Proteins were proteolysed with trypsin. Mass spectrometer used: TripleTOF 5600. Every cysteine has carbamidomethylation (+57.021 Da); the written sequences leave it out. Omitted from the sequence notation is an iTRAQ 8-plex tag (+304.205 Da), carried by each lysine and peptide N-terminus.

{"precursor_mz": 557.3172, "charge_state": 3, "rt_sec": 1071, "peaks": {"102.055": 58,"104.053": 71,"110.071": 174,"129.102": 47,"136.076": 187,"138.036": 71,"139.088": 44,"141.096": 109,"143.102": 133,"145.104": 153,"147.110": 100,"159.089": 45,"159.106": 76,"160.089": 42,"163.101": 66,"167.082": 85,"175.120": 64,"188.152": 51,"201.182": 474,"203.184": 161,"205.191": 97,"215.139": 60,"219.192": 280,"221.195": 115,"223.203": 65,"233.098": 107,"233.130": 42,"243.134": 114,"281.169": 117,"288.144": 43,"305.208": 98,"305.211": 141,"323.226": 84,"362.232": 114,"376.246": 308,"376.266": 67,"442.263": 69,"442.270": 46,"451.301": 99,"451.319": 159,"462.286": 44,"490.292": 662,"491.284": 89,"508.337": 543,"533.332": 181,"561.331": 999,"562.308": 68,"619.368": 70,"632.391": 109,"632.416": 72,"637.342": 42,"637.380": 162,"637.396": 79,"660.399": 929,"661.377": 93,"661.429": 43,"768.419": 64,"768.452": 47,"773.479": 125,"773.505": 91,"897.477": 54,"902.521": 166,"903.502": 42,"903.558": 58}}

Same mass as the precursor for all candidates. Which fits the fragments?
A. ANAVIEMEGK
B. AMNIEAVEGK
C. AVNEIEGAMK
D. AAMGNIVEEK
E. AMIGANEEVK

The answer is A.

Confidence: 99%
Matched peaks: 451.319 y1, 508.337 y2, 637.380 y3, 768.419 y4, 376.246 b1, 490.292 b2, 561.331 b3, 660.399 b4, 773.479 b5, 902.521 b6, 619.368 y3-H2O, 533.332 a3, 215.139 internal IE-CO, 243.134 internal IE, 102.055 Imm-E, 104.053 Imm-M, 305.211 cleaved tag